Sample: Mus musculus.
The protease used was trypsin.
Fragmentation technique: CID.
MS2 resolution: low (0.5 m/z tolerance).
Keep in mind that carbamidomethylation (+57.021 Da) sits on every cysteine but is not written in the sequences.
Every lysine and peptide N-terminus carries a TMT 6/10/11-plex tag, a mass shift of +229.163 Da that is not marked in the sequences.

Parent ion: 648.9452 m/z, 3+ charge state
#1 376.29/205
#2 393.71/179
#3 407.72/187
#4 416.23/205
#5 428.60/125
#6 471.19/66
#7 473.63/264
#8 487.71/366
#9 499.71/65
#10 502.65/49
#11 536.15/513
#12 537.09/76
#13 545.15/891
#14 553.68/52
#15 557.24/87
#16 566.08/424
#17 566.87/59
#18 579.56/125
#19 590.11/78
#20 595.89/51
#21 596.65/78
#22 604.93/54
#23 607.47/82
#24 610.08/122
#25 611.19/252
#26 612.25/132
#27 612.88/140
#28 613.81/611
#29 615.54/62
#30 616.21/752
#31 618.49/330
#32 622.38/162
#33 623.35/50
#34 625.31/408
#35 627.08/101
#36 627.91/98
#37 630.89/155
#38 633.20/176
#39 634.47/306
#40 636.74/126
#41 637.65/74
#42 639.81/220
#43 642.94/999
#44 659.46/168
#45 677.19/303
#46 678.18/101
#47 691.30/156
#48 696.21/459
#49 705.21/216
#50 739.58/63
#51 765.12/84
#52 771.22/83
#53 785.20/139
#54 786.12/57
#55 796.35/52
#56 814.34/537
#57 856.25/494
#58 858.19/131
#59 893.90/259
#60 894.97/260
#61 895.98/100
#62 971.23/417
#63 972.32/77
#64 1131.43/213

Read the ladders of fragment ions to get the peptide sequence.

Precursor: m/z 648.9452; charge: 3+; neutral mass: 1943.814 Da.

y series, C-terminal residue first, counted from water plus a proton (19.018):
y1 376.29: +357.27 = K(+229.16)
y2 536.15: +159.86 = C(+57.02)
y3 696.21: +160.06 = C(+57.02)
y4 856.25: +160.04 = C(+57.02)
y5 971.23: +114.98 = D
y6 1131.43: +160.20 = C(+57.02)
Delta mass, final y ion to intact peptide (MH+): 813.39 = an open gap

b ladder as read from the N-terminus, with a proton (1.007) as the base:
b1 416.23: +415.22 = W with the terminal +229.16
b3 590.11: +173.88 = a gap consistent with S + S
b4 677.19: +87.08 = S
b5 814.34: +137.15 = H

That gives W[gap 173.88]SHCDCCCK; these steps do not settle the rest.

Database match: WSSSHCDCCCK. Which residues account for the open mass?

- SS: calculated 174.064, observed 173.88
Peptide mass: 1943.815 Da (calculated).

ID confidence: 99%
Annotation:
642.94: parent-H2O(3+)
545.15: b_7(2+)
616.21: b_8-H2O(2+)
814.34: b_5
536.15: y_2
856.25: y_4
696.21: y_3
566.08: y_6(2+)
971.23: y_5
625.31: b_8(2+)
487.71: b_6(2+)
634.47: y_7(2+)
677.19: b_4
705.21: b_9(2+)
1131.43: y_6
416.23: b_1
376.29: y_1
407.72: b_5(2+)
785.20: b_10(2+)
428.60: y_4(2+)
557.24: y_6-H2O(2+)
765.12: y_10(2+)
590.11: b_3
972.32: y_5 isotope
537.09: y_2 isotope
796.35: b_5-H2O